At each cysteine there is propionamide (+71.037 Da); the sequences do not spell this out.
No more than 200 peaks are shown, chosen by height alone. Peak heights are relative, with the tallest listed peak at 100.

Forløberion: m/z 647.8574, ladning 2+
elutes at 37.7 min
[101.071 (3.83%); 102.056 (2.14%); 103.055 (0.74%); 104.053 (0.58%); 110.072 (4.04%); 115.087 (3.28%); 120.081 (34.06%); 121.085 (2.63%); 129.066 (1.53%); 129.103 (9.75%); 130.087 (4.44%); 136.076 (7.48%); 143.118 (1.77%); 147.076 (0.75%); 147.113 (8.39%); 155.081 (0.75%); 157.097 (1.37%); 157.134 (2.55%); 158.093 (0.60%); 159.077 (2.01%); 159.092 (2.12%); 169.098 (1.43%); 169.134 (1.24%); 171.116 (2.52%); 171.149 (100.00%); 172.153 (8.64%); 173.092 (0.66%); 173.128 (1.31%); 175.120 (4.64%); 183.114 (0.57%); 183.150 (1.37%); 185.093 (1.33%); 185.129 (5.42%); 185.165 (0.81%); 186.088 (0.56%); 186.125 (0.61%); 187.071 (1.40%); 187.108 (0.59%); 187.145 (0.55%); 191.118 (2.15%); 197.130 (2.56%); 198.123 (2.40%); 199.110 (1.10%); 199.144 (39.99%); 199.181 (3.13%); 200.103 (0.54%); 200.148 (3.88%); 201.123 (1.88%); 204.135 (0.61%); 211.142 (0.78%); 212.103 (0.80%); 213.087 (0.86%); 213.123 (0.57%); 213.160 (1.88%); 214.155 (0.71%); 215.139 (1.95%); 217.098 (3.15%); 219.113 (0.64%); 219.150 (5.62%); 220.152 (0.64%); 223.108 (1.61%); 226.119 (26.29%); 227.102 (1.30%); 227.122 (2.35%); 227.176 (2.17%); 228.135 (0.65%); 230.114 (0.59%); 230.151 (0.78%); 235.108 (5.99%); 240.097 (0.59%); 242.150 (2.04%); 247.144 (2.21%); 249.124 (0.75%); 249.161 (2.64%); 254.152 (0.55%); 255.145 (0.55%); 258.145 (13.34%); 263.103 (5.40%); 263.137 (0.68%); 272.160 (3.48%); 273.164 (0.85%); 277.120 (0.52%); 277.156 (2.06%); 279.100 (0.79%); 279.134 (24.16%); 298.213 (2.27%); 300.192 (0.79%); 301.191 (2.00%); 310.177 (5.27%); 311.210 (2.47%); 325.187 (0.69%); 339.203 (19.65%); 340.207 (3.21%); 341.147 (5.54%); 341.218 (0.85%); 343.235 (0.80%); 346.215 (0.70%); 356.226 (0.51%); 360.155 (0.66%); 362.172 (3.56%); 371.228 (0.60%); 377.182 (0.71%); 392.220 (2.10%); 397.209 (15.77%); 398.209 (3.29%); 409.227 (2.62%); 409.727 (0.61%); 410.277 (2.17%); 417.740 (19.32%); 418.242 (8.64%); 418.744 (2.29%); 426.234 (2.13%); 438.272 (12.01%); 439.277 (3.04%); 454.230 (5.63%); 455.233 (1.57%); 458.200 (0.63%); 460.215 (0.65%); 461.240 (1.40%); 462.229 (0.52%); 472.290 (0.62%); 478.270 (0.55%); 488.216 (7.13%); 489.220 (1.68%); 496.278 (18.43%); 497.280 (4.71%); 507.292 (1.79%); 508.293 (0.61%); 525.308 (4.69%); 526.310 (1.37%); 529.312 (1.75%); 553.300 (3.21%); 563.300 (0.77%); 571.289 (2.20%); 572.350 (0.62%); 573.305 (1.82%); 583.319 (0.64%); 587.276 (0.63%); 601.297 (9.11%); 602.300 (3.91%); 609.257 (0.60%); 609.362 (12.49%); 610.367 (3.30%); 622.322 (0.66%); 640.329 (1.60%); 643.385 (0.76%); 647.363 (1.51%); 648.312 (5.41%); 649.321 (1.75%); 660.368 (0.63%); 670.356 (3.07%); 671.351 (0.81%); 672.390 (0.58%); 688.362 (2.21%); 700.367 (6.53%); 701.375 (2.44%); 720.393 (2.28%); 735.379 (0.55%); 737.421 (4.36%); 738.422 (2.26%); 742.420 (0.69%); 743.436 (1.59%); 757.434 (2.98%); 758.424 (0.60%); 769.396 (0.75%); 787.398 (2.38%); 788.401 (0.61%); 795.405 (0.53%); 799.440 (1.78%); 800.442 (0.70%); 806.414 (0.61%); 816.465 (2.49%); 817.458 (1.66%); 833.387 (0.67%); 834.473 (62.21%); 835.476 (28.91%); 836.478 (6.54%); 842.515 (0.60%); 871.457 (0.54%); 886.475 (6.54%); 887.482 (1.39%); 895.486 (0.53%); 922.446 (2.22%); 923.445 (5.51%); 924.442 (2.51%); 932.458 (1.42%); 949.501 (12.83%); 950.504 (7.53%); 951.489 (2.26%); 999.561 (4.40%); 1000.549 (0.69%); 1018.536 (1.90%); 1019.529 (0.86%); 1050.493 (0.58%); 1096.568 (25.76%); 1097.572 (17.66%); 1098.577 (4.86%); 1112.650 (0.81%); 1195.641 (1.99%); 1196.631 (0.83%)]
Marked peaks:
147.113	y(1) +K
310.177	y(2) +Y
397.209	y(3) +S
496.278	y(4) +V
609.362	y(5) +I
737.421	y(6) +Q
834.473	y(7) +P
417.740	y(7)(2+)
949.501	y(8) +D
1096.568	y(9) +F
1195.641	y(10) +V
199.144	b(2) +VV
346.215	b(3) +F
461.240	b(4) +D
799.440	b(7) +PQI
129.103	y(1)-H2O
130.087	y(1)-NH3
478.270	y(4)-H2O
720.393	y(6)-NH3
816.465	y(7)-H2O
409.227	y(7)-NH3(2+)
171.149	a(2)
169.098	internal VS-H2O
185.093	internal DP-CO
185.165	internal IV-CO
187.108	internal VS
198.123	internal PQ-CO
213.087	internal DP
213.160	internal IV
214.155	internal QI-CO
219.150	internal VF-CO
226.119	internal PQ
235.108	internal FD-CO
242.150	internal QI
247.144	internal VF
263.103	internal FD
300.192	internal IVS
339.203	internal PQI
341.147	internal DPQ
341.218	internal QIV
360.155	internal FDP
362.172	internal VFD
438.272	internal PQIV
454.230	internal DPQI
488.216	internal FDPQ
525.308	internal PQIVS
101.071	imm Q
120.081	imm F
136.076	imm Y
121.085	imm F iso1
172.153	a(2) iso1
200.148	b(2) iso1
220.152	internal VF-CO iso1
227.122	internal PQ iso1
340.207	internal PQI iso1
398.209	y(3) iso1
409.727	y(7)-NH3(2+) iso1
418.242	y(7)(2+) iso1
418.744	y(7)(2+) iso2
439.277	internal PQIV iso1
455.233	internal DPQI iso1
489.220	internal FDPQ iso1
497.280	y(4) iso1
526.310	internal PQIVS iso1
610.367	y(5) iso1
738.422	y(6) iso1
800.442	b(7) iso1
835.476	y(7) iso1
836.478	y(7) iso2
950.504	y(8) iso1
1097.572	y(9) iso1
1098.577	y(9) iso2
Top candidate: VVFDPQIVSYK
Confidence: 0.99
Precursor mass error: +2.6 ppm
Intensity explained: 72%
Bonds covered: 10 of 10
Observed mass: 1293.700 Da
Probable co-eluting peptide: YLFENVPVGTR [z=2] - y(1) 175.120, b(2) 277.156, y(5) 529.312, y(7) 742.420, y(9) 1018.536, b(9) 1019.529

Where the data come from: Digest: trypsin. Tandem mass spectra were obtained on Q Exactive.